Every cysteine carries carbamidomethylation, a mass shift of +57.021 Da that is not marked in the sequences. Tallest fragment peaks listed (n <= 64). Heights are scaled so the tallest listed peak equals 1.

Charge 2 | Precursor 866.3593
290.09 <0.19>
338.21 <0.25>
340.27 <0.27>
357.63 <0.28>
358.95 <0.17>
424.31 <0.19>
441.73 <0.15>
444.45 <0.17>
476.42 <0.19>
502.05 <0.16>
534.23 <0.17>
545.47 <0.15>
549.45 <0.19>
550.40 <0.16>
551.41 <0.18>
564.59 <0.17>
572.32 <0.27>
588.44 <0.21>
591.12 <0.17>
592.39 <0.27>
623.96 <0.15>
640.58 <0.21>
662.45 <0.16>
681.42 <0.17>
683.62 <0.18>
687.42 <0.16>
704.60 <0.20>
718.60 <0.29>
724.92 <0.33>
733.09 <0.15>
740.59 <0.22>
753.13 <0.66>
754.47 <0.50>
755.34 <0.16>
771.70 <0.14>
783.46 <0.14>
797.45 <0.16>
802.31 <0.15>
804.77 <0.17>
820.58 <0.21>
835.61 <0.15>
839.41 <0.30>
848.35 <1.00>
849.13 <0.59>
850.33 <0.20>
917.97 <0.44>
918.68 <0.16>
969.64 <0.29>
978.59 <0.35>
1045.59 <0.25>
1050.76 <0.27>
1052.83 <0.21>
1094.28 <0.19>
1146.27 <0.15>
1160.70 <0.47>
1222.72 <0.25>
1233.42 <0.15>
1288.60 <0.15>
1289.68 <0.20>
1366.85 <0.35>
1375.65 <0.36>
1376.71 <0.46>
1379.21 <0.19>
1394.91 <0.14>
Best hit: NIESGADQYDEGDYR
How sure: 0.99
Modified residues: none | Elemental formula: C71H102N20O31 | Calculated mass: 1730.7020 Da | Error: +1.2 ppm | Backbone bonds with an ion: 8 of 14 | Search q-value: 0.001 | Source protein: Spore-associated protein A (sapA, A0ABN4EFK4) | Residues: 94-108 | Taxon: Streptomyces lividans | Order not shown by the fragments: N1-I2, G5-A6, Q8-Y9, D10-E11, G12-D13, Y14-R15
Fragment ions: y(2) 338.21; b(3)-NH3 340.27; b(4) 444.45; b(6) 572.32; b(7) 687.42; y(13) 2+ 753.13; y(6) 754.47; y(6) iso1 755.34; b(8)-H2O 797.45; b(9) 978.59; y(8) 1045.59; y(9) 1160.70; b(11) 1222.72; y(11) 1288.60; y(12) 1375.65; b(13)-H2O 1376.71

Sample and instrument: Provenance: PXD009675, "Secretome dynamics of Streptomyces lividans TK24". Organism: Streptomyces lividans TK24. The peptides come from proteins digested with trypsin. The fragments were produced by CID. Fragment tolerance: 0.5 m/z.